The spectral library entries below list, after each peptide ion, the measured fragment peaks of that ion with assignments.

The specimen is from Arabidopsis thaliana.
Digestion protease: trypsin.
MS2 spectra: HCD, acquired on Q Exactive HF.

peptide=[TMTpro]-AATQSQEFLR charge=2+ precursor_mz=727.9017
mz 101.072, I 5, annotation imm(Q) / mz 110.072, I 6 / mz 112.087, I 3, annotation imm(R-NH3)
mz 120.081, I 9, annotation imm(F) / mz 144.294, I 3 / mz 144.406, I 4
mz 144.517, I 3 / mz 158.092, I 6, annotation y1-NH3 / mz 171.077, I 3
mz 173.150, I 3 / mz 175.119, I 36, annotation y1 / mz 216.098, I 5
mz 230.171, I 26 / mz 232.178, I 5 / mz 258.109, I 3
mz 271.177, I 6, annotation y2-NH3 / mz 288.203, I 4, annotation y2 / mz 305.214, I 17, annotation cleaved tag
mz 329.696, I 4 / mz 348.257, I 9, annotation a1 / mz 373.213, I 4
mz 376.252, I 19, annotation b1 / mz 388.288, I 5 / mz 418.245, I 4, annotation y3-NH3
mz 435.271, I 17, annotation y3 / mz 447.289, I 10, annotation b2 / mz 451.320, I 16
mz 510.767, I 3 / mz 548.336, I 8, annotation b3 / mz 564.316, I 3, annotation y4
mz 598.388, I 3 / mz 607.338, I 5 / mz 650.382, I 4
mz 676.398, I 9, annotation b4 / mz 694.887, I 3 / mz 713.415, I 7
mz 718.895, I 3, annotation precursor-H2O^2 / mz 742.338, I 4 / mz 763.428, I 6, annotation b5
mz 779.403, I 6, annotation y6 / mz 891.491, I 5, annotation b6 / mz 907.463, I 4, annotation y7
mz 1008.509, I 6, annotation y8 / mz 1020.530, I 10, annotation b7 / mz 1079.546, I 13, annotation y9
mz 1150.582, I 6, annotation b8-NH3 / mz 1167.592, I 4, annotation b8 / mz 1225.626, I 11
mz 1254.647, I 3 / mz 1255.641, I 4 / mz 1277.629, I 4
mz 1278.633, I 5 / mz 1279.644, I 5 / mz 1280.648, I 8
mz 1281.649, I 11 / mz 1282.650, I 16 / mz 1294.660, I 22
mz 1295.656, I 31 / mz 1297.666, I 47 / mz 1298.670, I 64
mz 1299.674, I 100 / mz 1324.654, I 4 / mz 1325.658, I 4
mz 1327.671, I 6
Match confidence: 0.99

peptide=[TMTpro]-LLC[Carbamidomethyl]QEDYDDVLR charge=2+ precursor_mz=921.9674
mz 100.896, I 13 / mz 109.504, I 12 / mz 114.062, I 12
mz 115.830, I 16 / mz 136.076, I 59, annotation imm(Y) / mz 152.381, I 13
mz 157.061, I 16 / mz 158.093, I 17, annotation y1-NH3 / mz 175.119, I 100, annotation y1
mz 193.283, I 12 / mz 226.081, I 17 / mz 229.083, I 46
mz 230.171, I 28 / mz 251.102, I 14 / mz 266.385, I 14
mz 272.136, I 16 / mz 280.322, I 16 / mz 288.203, I 21, annotation y2
mz 301.776, I 62 / mz 305.214, I 37, annotation cleaved tag / mz 321.136, I 18
mz 360.122, I 29 / mz 387.271, I 67, annotation y3 / mz 390.305, I 14, annotation a1
mz 392.646, I 14 / mz 398.132, I 14 / mz 408.112, I 14
mz 418.298, I 53, annotation b1 / mz 442.023, I 14 / mz 451.319, I 59
mz 459.190, I 22 / mz 495.147, I 16 / mz 502.298, I 59, annotation y4
mz 531.378, I 18, annotation b2 / mz 583.209, I 16 / mz 585.334, I 32
mz 596.813, I 15 / mz 636.402, I 15 / mz 780.393, I 46, annotation y6
mz 824.527, I 18 / mz 887.519, I 60 / mz 888.966, I 21
mz 889.972, I 58 / mz 974.494, I 18 / mz 975.491, I 26
mz 1027.512, I 17 / mz 1063.554, I 17, annotation b6 / mz 1073.578, I 26
mz 1144.611, I 68 / mz 1145.630, I 28 / mz 1243.706, I 27
mz 1314.736, I 18 / mz 1425.656, I 22, annotation y11 / mz 1426.685, I 18
mz 1455.013, I 16 / mz 1486.814, I 15 / mz 1620.798, I 20
mz 1621.835, I 18 / mz 1622.800, I 18 / mz 1684.811, I 17
mz 1685.832, I 21 / mz 1686.832, I 26 / mz 1687.814, I 33
mz 1688.840, I 31
Match confidence: 0.99

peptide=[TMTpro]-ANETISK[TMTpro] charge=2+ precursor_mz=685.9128
mz 110.072, I 4 / mz 173.150, I 10 / mz 175.119, I 15
mz 178.167, I 4 / mz 220.212, I 4 / mz 230.171, I 86
mz 232.177, I 18 / mz 244.093, I 4, annotation int. NE / mz 248.194, I 6
mz 272.172, I 11 / mz 305.214, I 51, annotation cleaved tag / mz 327.130, I 5
mz 348.257, I 22, annotation a1 / mz 376.252, I 60, annotation b1 / mz 384.234, I 4
mz 388.288, I 16 / mz 392.247, I 6 / mz 451.320, I 57, annotation y1
mz 452.283, I 5 / mz 489.279, I 23, annotation y6-H2O^2 / mz 490.296, I 29, annotation b2
mz 519.272, I 5 / mz 520.342, I 4, annotation y2-H2O / mz 537.351, I 6
mz 538.353, I 100, annotation y2 / mz 591.343, I 16, annotation a3 / mz 619.338, I 55, annotation b3
mz 649.424, I 4 / mz 650.424, I 7 / mz 651.436, I 35, annotation y3
mz 676.352, I 10 / mz 676.906, I 8, annotation precursor-H2O^2 / mz 677.404, I 12, annotation precursor-NH3^2
mz 692.389, I 10, annotation a4 / mz 702.376, I 13, annotation b4-H2O / mz 719.396, I 5
mz 720.385, I 76, annotation b4 / mz 752.484, I 35, annotation y4 / mz 789.443, I 5
mz 805.476, I 14, annotation a5 / mz 815.458, I 16, annotation b5-H2O / mz 833.469, I 51, annotation b5
mz 881.458, I 7 / mz 881.536, I 12 / mz 902.490, I 6, annotation b6-H2O
mz 920.502, I 23, annotation b6 / mz 938.512, I 11 / mz 986.536, I 5
mz 987.536, I 5 / mz 995.569, I 24, annotation y6 / mz 1066.607, I 15
mz 1141.655, I 19 / mz 1193.676, I 6 / mz 1195.690, I 8
mz 1196.692, I 11 / mz 1197.694, I 14 / mz 1198.687, I 16
mz 1210.692, I 24 / mz 1211.690, I 33 / mz 1212.699, I 34
mz 1213.699, I 62 / mz 1214.708, I 75 / mz 1215.707, I 95
mz 1216.701, I 98
Match confidence: 0.99

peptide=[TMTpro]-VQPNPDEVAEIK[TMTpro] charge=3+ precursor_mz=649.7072
mz 101.072, I 6, annotation imm(Q) / mz 102.056, I 48, annotation imm(E) / mz 120.081, I 7
mz 136.076, I 28 / mz 145.061, I 7 / mz 159.092, I 17
mz 175.119, I 28 / mz 187.072, I 15 / mz 212.103, I 15
mz 213.087, I 25 / mz 215.139, I 6 / mz 230.171, I 21
mz 232.177, I 5 / mz 272.136, I 5 / mz 274.104, I 7
mz 274.122, I 5 / mz 289.162, I 7 / mz 298.139, I 6
mz 300.155, I 6, annotation int. EVA / mz 305.214, I 17, annotation cleaved tag / mz 342.130, I 27, annotation int. PDE
mz 388.288, I 10 / mz 392.247, I 21 / mz 404.283, I 23, annotation b1
mz 418.299, I 6 / mz 420.201, I 12 / mz 420.240, I 6
mz 433.274, I 5 / mz 451.320, I 100, annotation y1 / mz 469.749, I 6
mz 507.272, I 5 / mz 522.359, I 10 / mz 527.316, I 6
mz 532.342, I 52, annotation b2 / mz 537.298, I 5 / mz 550.317, I 8
mz 555.310, I 28 / mz 561.334, I 6 / mz 563.206, I 8
mz 564.404, I 25, annotation y2 / mz 578.311, I 28 / mz 580.233, I 50
mz 580.360, I 7 / mz 609.390, I 8 / mz 621.349, I 6
mz 656.359, I 8 / mz 661.385, I 5 / mz 675.438, I 6, annotation y3-H2O
mz 684.352, I 44 / mz 693.317, I 50 / mz 693.445, I 16, annotation y3
mz 743.437, I 44, annotation b4 / mz 764.483, I 18, annotation y4 / mz 806.401, I 30
mz 813.393, I 15 / mz 870.416, I 12 / mz 935.442, I 7
mz 957.444, I 7 / mz 992.466, I 15 / mz 1014.468, I 7
mz 1079.497, I 6 / mz 1084.580, I 7 / mz 1136.518, I 6
mz 1143.540, I 12
Match confidence: 0.99

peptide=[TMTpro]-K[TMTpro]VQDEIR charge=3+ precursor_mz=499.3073
mz 102.056, I 10, annotation imm(E) / mz 110.072, I 36 / mz 112.087, I 16, annotation imm(R-NH3)
mz 116.071, I 12 / mz 136.076, I 14 / mz 158.093, I 22, annotation y1-NH3
mz 175.119, I 100, annotation y1 / mz 219.426, I 10 / mz 228.155, I 11
mz 230.171, I 53 / mz 232.177, I 12 / mz 262.151, I 20
mz 288.203, I 69, annotation y2 / mz 305.214, I 31, annotation cleaved tag / mz 362.236, I 20
mz 369.262, I 12, annotation b1^2 / mz 388.288, I 11 / mz 417.246, I 41, annotation y3
mz 419.257, I 17 / mz 432.241, I 20 / mz 434.257, I 16
mz 438.249, I 14 / mz 451.320, I 44 / mz 471.301, I 23
mz 493.276, I 8 / mz 508.341, I 10 / mz 531.833, I 9
mz 540.339, I 20, annotation b4^2 / mz 546.328, I 10 / mz 550.388, I 8
mz 564.338, I 9 / mz 582.321, I 21 / mz 604.861, I 12, annotation b5^2
mz 662.387, I 9 / mz 668.393, I 10 / mz 668.891, I 16
mz 669.395, I 23 / mz 669.897, I 26 / mz 670.398, I 39
mz 670.899, I 54 / mz 767.482, I 12 / mz 769.497, I 13
mz 825.431, I 9 / mz 836.507, I 17 / mz 837.522, I 26
mz 838.444, I 12 / mz 838.528, I 29 / mz 839.441, I 15
mz 839.530, I 44 / mz 840.445, I 21 / mz 840.534, I 63
mz 841.452, I 34 / mz 841.538, I 66 / mz 842.462, I 51
mz 1167.686, I 8 / mz 1168.683, I 13 / mz 1175.682, I 17
mz 1177.676, I 17 / mz 1179.692, I 16 / mz 1181.695, I 29
mz 1183.705, I 36 / mz 1185.710, I 59 / mz 1187.709, I 37
mz 1213.706, I 11
Match confidence: 0.95

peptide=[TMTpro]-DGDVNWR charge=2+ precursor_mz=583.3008
mz 102.055, I 15 / mz 110.072, I 14 / mz 112.087, I 16, annotation imm(R-NH3)
mz 115.087, I 9 / mz 116.071, I 8 / mz 120.081, I 8
mz 136.076, I 41 / mz 141.102, I 8 / mz 157.097, I 9
mz 158.093, I 20, annotation y1-NH3 / mz 159.092, I 36, annotation imm(W) / mz 169.097, I 7
mz 175.119, I 86, annotation y1 / mz 185.093, I 8 / mz 211.009, I 17
mz 230.171, I 34 / mz 232.177, I 7 / mz 273.135, I 10
mz 276.167, I 49 / mz 304.161, I 10 / mz 305.214, I 35, annotation cleaved tag
mz 327.149, I 7 / mz 344.172, I 18, annotation y2-NH3 / mz 361.198, I 13, annotation y2
mz 388.288, I 17 / mz 392.247, I 37, annotation a1 / mz 420.241, I 12, annotation b1
mz 433.275, I 8 / mz 442.315, I 7 / mz 451.320, I 44
mz 458.215, I 14, annotation y3-NH3 / mz 521.290, I 15 / mz 545.269, I 11
mz 574.310, I 100, annotation y4 / mz 592.290, I 44, annotation b3 / mz 636.316, I 23
mz 658.325, I 9 / mz 691.359, I 13, annotation b4 / mz 705.333, I 7
mz 713.357, I 11 / mz 718.369, I 31 / mz 723.347, I 10
mz 746.358, I 76, annotation y6 / mz 764.329, I 12 / mz 787.399, I 7
mz 788.409, I 8 / mz 792.369, I 12 / mz 794.910, I 7
mz 795.417, I 8 / mz 795.914, I 12 / mz 796.918, I 21
mz 805.402, I 19, annotation b5 / mz 855.383, I 7 / mz 897.443, I 9
mz 898.445, I 12 / mz 936.426, I 7 / mz 991.440, I 8
mz 992.448, I 11 / mz 993.449, I 18 / mz 1005.454, I 10
mz 1006.454, I 18 / mz 1008.463, I 28 / mz 1009.467, I 42
mz 1010.472, I 67
Match confidence: 0.98